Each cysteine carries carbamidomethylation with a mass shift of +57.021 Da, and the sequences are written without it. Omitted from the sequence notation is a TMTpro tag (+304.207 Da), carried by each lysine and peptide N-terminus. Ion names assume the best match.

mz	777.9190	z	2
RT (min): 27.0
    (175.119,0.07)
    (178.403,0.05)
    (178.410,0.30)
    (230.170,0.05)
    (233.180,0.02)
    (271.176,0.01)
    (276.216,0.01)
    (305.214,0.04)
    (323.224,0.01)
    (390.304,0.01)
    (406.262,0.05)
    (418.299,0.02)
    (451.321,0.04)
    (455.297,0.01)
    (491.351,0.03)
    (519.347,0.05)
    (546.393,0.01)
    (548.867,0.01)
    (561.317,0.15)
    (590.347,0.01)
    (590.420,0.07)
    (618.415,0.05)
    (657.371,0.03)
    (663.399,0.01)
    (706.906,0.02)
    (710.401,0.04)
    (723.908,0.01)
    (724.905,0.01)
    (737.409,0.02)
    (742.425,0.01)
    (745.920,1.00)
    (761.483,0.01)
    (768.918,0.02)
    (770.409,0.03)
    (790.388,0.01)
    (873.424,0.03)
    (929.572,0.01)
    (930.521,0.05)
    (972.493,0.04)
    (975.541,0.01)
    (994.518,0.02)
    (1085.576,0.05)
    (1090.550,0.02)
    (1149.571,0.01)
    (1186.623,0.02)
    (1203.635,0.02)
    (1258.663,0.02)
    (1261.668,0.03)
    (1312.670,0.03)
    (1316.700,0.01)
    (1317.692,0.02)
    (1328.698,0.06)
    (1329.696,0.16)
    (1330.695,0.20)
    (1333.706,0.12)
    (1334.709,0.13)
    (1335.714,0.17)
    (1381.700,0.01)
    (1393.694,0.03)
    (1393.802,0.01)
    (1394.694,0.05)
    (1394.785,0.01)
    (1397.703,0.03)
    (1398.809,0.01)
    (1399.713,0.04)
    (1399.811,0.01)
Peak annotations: y1 at 175.119, y2-NH3 at 271.176, tag ion at 305.214, b1 at 406.262, a2 at 491.351, b2 at 519.347, y4 at 561.317, a3 at 590.420, b3 at 618.415, parent-CH4SO++ at 745.920, parent-H2O++ at 768.918, y6 at 790.388, y7-CH4SO at 873.424, b6-CH4SO at 930.521, y8-CH4SO at 972.493, b6 at 994.518, y9-CH4SO at 1085.576, b7-CH4SO at 1090.550, y9 at 1149.571, b8-CH4SO at 1203.635
Candidate: TIVM(+15.99)NDCIIR, probable, 90%
Elemental formula: C59[13C]7H116N16[15N]2O20S2
Calculated monoisotopic mass: 1553.8230 Da
Error: +0.3 ppm
Bonds covered: 6 of 9
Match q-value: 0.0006
Taxon: Homo sapiens
Precursor neutral mass: 1553.823 Da
Order not shown by the fragments: N5-D6, C7-I9

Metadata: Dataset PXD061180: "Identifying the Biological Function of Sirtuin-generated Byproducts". Sample: Homo sapiens. The study asks whether O-acetyl-ADP-ribose, a byproduct of sirtuin deacetylation, and related metabolites bind proteins. HCT116 cell lysates were treated with water or each metabolite, heated over a temperature gradient, and the soluble proteome was quantified in one TMTpro multiplex using a proteome integral solubility (PISA) assay. The runs are basic reversed-phase fractions of that single multiplex. Digest: trypsin. Instrument: Orbitrap Fusion Lumos; fragmentation: HCD.